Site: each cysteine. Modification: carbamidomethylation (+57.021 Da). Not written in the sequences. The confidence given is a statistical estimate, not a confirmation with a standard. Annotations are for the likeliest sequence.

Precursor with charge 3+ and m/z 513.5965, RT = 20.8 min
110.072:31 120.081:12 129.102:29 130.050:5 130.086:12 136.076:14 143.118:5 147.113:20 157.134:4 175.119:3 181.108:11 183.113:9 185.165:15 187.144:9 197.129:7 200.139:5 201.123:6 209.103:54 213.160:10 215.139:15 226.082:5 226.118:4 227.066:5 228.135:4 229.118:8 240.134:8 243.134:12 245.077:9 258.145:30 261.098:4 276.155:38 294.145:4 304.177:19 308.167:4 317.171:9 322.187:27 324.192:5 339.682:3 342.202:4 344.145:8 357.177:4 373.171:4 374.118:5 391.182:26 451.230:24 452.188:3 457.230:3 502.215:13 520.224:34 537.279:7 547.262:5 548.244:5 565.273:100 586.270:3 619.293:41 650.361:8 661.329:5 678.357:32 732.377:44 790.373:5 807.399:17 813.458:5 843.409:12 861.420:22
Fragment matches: y1 at 147.113; y2 at 276.155; y3 at 391.182; y4 at 520.224; y5 at 619.293; y6 at 732.377; y7 at 861.420; b2 at 209.103; b3 at 322.187; b4 at 451.230; b4^2 at 226.118; b5 at 565.273; b6 at 678.357; b6^2 at 339.682; b7 at 807.399; y1-H2O at 129.102; y1-NH3 at 130.086; y2-H2O at 258.145; y3-H2O at 373.171; y4-H2O at 502.215; y7-H2O at 843.409; b3-H2O at 304.177; b5-H2O at 547.262; b5-NH3 at 548.244; b6-NH3 at 661.329; b7-NH3 at 790.373; a2 at 181.108; a5 at 537.279; a6 at 650.361; int. LV-CO at 185.165; int. NI-CO at 200.139; int. VE-CO at 201.123; int. LV at 213.160; int. IE-CO at 215.139; int. ED-H2O at 227.066; int. NI at 228.135; int. VE at 229.118; int. IE at 243.134; int. ED at 245.077; int. ELV-H2O at 324.192; int. ELV at 342.202; int. VED at 344.145; int. IEN at 357.177; int. EDE at 374.118; int. LVED at 457.230; Imm-H at 110.072
Best hit: HAIENIELVEDEK
Match probability: 0.99
Alternatives: none found
Modified residues: none
Mass error: +3.4 ppm
Explained intensity: 88%
Bonds covered: 11 of 12
Source protein: Pyruvate flavodoxin/ferredoxin oxidoreductase domain protein (Cthe_2392, A3DI15)
Taxon: Acetivibrio thermocellus
Order not fixed by the main ion series: H1-A2

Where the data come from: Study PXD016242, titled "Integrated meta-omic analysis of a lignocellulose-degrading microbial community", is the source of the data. Conditions of this sample: organism: SEM1b microbial consortium (Ruminiclostridium thermocellum, Coprothermobacter proteolyticus, Methanothermobacter thermautotrophicus and others); material: cells from culture; medium: spruce cellulose medium; time: 38 h. The proteins had been digested by trypsin. Setup: Q Exactive, HCD.